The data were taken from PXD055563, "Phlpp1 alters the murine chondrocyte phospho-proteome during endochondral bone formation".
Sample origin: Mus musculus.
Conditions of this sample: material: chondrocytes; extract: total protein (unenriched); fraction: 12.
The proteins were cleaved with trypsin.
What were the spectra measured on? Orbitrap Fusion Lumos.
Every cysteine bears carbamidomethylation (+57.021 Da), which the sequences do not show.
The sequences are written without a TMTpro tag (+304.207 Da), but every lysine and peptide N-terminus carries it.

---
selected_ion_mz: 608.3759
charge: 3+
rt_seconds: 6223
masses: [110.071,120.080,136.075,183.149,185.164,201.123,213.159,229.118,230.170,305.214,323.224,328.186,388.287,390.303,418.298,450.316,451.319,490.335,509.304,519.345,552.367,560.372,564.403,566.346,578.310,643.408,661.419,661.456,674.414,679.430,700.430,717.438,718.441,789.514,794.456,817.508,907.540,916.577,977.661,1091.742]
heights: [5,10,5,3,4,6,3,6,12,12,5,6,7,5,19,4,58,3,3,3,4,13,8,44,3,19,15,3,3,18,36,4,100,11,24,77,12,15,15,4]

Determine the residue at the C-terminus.
Lysine, i.e. K.

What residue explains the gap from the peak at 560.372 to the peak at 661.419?
A residue mass of 101.048, that of threonine (T), matches the observed gap of 101.047.

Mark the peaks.
y1	451.319
y2	566.346
y3	679.430
y4	794.456
y5	907.540
b1	418.298
b3	560.372
b4	661.419
b5	718.441
b6	817.508
b7	916.577
b4-H2O	643.408
b5-H2O	700.430
a1	390.303
a6	789.514
VL-CO internal	185.164
LD-CO internal	201.123
VL internal	213.159
LD internal	229.118
VLD internal	328.186
tag ion	305.214

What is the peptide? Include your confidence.
#1 IAATGVVLDLDK [0.99]

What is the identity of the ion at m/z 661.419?
mz=661.419; ion=b4; description=the first 4 residues (IAAT), charge 1+